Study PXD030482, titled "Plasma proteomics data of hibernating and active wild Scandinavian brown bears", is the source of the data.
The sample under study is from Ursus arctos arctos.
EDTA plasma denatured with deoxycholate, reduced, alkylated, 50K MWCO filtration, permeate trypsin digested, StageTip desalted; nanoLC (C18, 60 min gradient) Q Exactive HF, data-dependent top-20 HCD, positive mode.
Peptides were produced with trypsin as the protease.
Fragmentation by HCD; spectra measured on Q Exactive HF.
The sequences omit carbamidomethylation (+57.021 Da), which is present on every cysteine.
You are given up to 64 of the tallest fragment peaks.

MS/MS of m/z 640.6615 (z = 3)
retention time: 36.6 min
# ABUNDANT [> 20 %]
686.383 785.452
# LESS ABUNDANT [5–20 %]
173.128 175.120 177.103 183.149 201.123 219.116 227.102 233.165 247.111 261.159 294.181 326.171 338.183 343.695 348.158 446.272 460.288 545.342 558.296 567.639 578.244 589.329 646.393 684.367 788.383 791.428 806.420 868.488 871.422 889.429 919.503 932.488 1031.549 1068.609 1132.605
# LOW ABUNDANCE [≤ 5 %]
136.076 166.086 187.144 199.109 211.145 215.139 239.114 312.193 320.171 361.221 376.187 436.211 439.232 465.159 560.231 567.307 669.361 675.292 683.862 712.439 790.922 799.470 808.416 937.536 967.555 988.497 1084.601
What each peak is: 175.120 y1 +R; 361.221 y3 +VS; 460.288 y4 +V; 589.329 y5 +E; 686.383 y6 +P; 343.695 y6^2; 785.452 y7 +V; 932.488 y8 +M[+15.9949]; 1031.549 y9 +V; 1132.605 y10 +T; 261.159 b2 +LF; 376.187 b3 +D; 578.244 b5 +SD; 675.292 b6 +P; 788.383 b7 +I; 889.429 b8 +T; 988.497 b9 +V; 669.361 y6-17; 868.488 y8-64; 967.555 y9-64; 1068.609 y10-64; 558.296 y10-17^2; 560.231 b5-18; 871.422 b8-18; 233.165 a2; 183.149 PI-28 internal; 187.144 IT-28 internal; 199.109 PE-28 internal; 211.145 PI internal; 215.139 IT internal; 219.116 VM[+15.9949]-28 internal; 227.102 PE internal; 247.111 VM[+15.9949] internal; 294.181 PIT-18 internal; 312.193 PIT internal; 326.171 DPI internal; 348.158 TVM[+15.9949] internal; 465.159 FDSD internal
Possible peptides:
- LFDSDPITVM[+15.9949]VPEVVSR, 99%
Modifications: oxidation on M10
Cleavages seen: 13 of 16
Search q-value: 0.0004
Observed mass: 1918.963 Da
Residues whose order the peaks leave open: L1-F2, S4-D5, V15-S16
Likely co-fragmented peptide: SLHTLFGDKLCTVASLR/3 at m/z 640.01, with 201.123 b2; 338.183 b3; 439.232 b4; 446.272 y4; 545.342 y5; 646.393 y6; 806.420 y7; 919.503 y8